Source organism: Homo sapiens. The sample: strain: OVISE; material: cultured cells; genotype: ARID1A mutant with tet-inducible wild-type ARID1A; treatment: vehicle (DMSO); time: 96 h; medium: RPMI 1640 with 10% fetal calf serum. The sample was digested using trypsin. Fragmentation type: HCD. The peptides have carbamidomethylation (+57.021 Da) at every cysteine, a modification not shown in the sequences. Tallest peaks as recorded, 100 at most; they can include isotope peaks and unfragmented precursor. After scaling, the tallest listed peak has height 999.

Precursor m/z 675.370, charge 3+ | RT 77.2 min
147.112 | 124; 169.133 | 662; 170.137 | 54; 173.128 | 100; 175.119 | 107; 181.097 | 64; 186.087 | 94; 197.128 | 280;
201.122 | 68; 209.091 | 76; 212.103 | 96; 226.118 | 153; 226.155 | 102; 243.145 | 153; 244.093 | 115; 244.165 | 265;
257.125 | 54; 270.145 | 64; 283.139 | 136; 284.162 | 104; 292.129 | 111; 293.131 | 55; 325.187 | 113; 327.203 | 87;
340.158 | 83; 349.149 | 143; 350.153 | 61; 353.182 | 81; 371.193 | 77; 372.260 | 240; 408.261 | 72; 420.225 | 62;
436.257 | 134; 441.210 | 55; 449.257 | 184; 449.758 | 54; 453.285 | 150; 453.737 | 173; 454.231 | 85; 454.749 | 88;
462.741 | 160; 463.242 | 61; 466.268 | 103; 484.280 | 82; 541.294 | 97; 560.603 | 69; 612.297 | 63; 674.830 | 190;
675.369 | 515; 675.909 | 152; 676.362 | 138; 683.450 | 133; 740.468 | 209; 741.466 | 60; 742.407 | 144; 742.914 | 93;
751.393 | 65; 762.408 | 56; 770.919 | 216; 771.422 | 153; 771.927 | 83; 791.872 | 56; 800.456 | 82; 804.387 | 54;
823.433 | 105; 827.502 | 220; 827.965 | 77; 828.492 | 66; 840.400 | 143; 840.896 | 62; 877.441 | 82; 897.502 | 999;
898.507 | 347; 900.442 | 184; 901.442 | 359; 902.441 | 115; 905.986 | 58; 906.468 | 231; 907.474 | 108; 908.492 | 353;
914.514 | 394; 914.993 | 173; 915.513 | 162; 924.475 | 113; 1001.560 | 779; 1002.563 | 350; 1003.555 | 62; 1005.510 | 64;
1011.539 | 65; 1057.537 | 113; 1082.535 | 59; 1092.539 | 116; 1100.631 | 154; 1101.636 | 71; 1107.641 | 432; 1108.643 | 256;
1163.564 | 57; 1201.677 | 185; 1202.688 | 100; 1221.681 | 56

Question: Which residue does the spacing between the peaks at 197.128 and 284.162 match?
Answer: Gap 87.034: serine (S), residue mass 87.032.

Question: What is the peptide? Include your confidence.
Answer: PVSSLGPGQTVSSSGPTIKPK
Certainty: near certain
Not ruled out: none found

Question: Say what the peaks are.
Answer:
ion	m/z
y_9-NH3	897.50
y_10	1001.56
a_2	169.13
prec+++	675.37
y_10 13C	1002.56
y_9-NH3 13C	898.51
b_2	197.13
y_2	244.17
y_3	372.26
b_10-H2O	906.47
y_8	827.50
y_16++	770.92
y_7	740.47
y_12	1201.68
y_9-NH3++	449.26
y_11	1100.63
y_16++ 13C	771.42
y_15++	742.41
internal-PGQ	283.14
y_6	683.45
y_1	147.11
internal-LGPG	325.19
b_10	924.48
b_10-H2O 13C	907.47
b_9	823.43
b_3	284.16
b_5-H2O	466.27
y_2-H2O	226.16
y_12 13C	1202.69
internal-SL-CO	173.13
b_6	541.29
internal-GPG	212.10
internal-GQ	186.09
y_15++ 13C	742.91
y_16++ 13C2	771.93
b_5	484.28
b_4-H2O	353.18
b_4	371.19
y_11 13C	1101.64
internal-SL	201.12
y_7 13C	741.47
y_16-NH3++	762.41
a_2 13C	170.14
y_9-NH3++ 13C	449.76

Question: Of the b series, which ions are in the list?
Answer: b2, b3, b4, b5, b6, b9 and b10.